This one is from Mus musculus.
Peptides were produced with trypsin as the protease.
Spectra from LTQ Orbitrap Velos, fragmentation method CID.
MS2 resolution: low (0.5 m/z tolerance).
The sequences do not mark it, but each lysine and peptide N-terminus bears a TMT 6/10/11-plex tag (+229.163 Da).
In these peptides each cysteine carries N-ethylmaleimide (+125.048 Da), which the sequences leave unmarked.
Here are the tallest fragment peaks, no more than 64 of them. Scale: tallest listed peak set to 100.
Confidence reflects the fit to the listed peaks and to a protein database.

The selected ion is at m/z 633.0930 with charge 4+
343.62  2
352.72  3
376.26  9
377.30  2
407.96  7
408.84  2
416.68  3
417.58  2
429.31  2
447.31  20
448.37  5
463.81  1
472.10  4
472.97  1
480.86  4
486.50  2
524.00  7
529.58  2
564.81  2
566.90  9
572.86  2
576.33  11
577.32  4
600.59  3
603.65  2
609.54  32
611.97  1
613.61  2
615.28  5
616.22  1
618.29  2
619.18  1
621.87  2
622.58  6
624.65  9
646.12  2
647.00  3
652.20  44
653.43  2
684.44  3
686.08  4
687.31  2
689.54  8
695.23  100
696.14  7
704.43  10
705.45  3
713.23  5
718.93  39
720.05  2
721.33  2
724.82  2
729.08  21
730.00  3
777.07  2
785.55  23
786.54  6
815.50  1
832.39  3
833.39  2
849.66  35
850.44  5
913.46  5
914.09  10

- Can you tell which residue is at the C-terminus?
  K = lysine.

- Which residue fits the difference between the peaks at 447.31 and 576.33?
  Observed difference: 129.02. Matching residue: glutamate (E). Residue mass: 129.04.

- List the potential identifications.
  1) APHNAHAEAAAWLQQQEAK [confident]

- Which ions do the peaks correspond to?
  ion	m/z
y1+	376.26
y1+ isotope	377.30
y2+	447.31
y2+ isotope	448.37
b14+++	566.90
y3+	576.33
y3+ isotope	577.32
b15+++	609.54
b16+++	652.20
b17+++	695.23
y4+	704.43
y4+ isotope	705.45
b18+++	718.93
b12++	729.08
b13++	785.55
y5+	832.39
y5+ isotope	833.39
b14++	849.66
b15++	913.46

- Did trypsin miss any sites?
  Missed sites: 0.